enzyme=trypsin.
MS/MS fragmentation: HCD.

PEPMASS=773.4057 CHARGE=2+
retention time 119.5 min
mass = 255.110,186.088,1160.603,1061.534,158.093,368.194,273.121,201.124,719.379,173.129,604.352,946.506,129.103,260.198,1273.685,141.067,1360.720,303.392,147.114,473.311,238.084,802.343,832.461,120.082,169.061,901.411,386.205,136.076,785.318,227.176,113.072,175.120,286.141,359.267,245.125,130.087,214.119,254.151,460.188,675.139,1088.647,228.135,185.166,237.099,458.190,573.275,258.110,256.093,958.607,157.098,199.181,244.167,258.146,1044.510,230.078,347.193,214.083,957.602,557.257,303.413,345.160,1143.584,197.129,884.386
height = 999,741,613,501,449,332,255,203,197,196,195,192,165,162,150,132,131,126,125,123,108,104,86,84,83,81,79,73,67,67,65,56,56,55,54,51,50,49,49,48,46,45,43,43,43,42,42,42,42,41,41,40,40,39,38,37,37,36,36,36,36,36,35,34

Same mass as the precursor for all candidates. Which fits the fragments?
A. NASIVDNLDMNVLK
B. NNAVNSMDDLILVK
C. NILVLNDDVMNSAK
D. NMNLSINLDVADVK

The answer is NASIVDNLDMNVLK, option A. Matched b and y ion counts: 15 for A, 2 for B, 2 for C and 1 for D.

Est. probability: 0.99
Fragment assignments:
ion	m/z
y1-H2O	129.103
y1-NH3	130.087
y1	147.114
a2	158.093
b2-NH3	169.061
internal-SI-CO	173.129
b2	186.088
internal-SI	201.124
internal-NV	214.119
internal-NL	228.135
internal-DN	230.078
a3	245.125
b3-H2O	255.110
b3-NH3	256.093
y2	260.198
b3	273.121
internal-MNV	345.160
y3	359.267
b4-H2O	368.194
b4	386.205
internal-DNLD	458.190
internal-DMNV	460.188
y4	473.311
y5	604.352
y6	719.379
y7	832.461
y8	946.506
y9-NH3	1044.510
y9	1061.534
y10-NH3	1143.584
y10	1160.603
y11	1273.685
y12	1360.720